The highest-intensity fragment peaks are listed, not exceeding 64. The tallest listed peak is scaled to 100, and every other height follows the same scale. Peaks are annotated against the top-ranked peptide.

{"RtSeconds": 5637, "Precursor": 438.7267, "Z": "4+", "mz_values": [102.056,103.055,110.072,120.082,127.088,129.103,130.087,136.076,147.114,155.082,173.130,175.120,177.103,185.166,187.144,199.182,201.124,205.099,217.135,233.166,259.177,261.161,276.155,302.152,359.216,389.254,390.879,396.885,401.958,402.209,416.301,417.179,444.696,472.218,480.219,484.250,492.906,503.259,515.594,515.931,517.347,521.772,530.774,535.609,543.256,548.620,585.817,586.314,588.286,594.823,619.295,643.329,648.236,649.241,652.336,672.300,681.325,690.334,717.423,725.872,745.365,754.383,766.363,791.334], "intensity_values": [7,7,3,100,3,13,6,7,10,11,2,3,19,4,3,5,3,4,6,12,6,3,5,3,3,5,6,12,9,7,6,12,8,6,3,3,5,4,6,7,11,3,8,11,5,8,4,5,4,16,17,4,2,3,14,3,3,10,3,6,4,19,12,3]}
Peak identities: 147.114 is y(1) +K; 416.301 is y(3) +LR; 517.347 is y(4) +T; 259.177 is y(4)^2; 717.423 is y(6) +AE; 359.216 is y(6)^2; 594.823 is y(10)^2; 396.885 is y(10)^3; 652.336 is y(11)^2 +D; 725.872 is y(12)^2 +F; 484.250 is y(12)^3; 754.383 is y(13)^2 +G; 503.259 is y(13)^3; 535.609 is y(14)^3 +P; 401.958 is y(14)^4; 302.152 is b(3) +FPG; 129.103 is y(1)-18; 130.087 is y(1)-17; 585.817 is y(10)-18^2; 586.314 is y(10)-17^2; 643.329 is y(11)-18^2; 217.135 is a(2); 127.088 is internal PG-28; 155.082 is internal PG; 177.103 is internal GF-28; 205.099 is internal GF; 417.179 is internal PGFD; 472.218 is internal DERA; 102.056 is immonium E; 120.082 is immonium F; 402.209 is y(14)^4 iso1
Top hit: FPGFDERADAETLRK, probability 0.99
Modified residues: none; Theoretical neutral mass: 1750.8638 Da; Precursor mass error: +7.9 ppm; Backbone bonds with an ion: 9 of 14; Species: Homo sapiens; Precursor neutral mass: 1750.878 Da

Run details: The sample under study is from Homo sapiens. Sample details: method: Q Exactive, LC-MS/MS. The spectra were recorded with HCD fragmentation.